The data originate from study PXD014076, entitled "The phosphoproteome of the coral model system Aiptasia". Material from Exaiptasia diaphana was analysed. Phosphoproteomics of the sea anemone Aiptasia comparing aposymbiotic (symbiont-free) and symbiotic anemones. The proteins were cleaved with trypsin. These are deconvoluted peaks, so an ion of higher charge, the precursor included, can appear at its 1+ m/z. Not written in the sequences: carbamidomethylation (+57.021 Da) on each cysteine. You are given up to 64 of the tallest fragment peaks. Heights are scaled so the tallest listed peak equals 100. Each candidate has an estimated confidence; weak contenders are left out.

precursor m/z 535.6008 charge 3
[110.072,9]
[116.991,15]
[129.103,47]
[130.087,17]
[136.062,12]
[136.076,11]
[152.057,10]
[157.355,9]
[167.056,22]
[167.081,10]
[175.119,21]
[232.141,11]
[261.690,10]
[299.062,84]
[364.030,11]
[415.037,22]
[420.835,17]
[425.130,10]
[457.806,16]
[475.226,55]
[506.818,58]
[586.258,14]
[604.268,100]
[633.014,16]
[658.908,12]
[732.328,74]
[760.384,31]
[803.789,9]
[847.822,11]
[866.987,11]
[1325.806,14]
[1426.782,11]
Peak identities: 175.119 y1; 475.226 y4; 604.268 y5; 732.328 y6; 760.384 b7; 586.258 y5-H2O
What it could be: {"KDTLSSQLQEANDR": 0.90}
Mods: none | Elemental formula: C64H109N21O27 | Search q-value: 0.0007 | Organism: Exaiptasia diaphana | Residues the ladder does not order: K1-Q7, A11-D13